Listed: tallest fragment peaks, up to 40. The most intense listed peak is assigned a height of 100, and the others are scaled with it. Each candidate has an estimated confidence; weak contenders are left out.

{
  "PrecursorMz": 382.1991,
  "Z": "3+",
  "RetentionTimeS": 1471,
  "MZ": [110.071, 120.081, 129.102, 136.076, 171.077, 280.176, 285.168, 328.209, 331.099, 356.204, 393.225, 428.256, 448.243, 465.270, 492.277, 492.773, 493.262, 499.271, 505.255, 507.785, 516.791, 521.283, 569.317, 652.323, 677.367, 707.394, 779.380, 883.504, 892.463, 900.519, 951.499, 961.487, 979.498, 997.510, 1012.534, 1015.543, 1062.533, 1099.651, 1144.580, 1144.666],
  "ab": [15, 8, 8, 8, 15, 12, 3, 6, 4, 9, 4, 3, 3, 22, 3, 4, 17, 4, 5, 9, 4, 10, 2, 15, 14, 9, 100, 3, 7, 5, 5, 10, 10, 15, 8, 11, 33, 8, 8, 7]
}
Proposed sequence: RQAHMQARF
How sure: almost certain
Bond coverage: 6 of 8
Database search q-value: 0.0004
From protein: Dipeptidyl peptidase 3 (DPP3, Q9NY33)
Position in protein: 565-573
Protein's organism: Homo sapiens
Order not fixed by the main ion series: R1-Q2, A7-R8
Assignments: 465.270 = a4, 493.262 = b4, 652.323 = y5, 110.071 = immonium H, 961.487 = b8-H2O, 979.498 = b8, 521.283 = y4, 356.204 = b3, 120.081 = immonium F, 1144.580 = p, 328.209 = a3, 393.225 = y3, 285.168 = b2

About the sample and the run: The specimen is from Homo sapiens. Conditions of this sample: material: primary tumor tissue (colon); clinical group: colorectal adenocarcinoma; extract: HLA class I peptides (W6/32 immunoprecipitation). The peptides under study were measured in the absence of a protease digestion step. The instrument used was Orbitrap Ascend.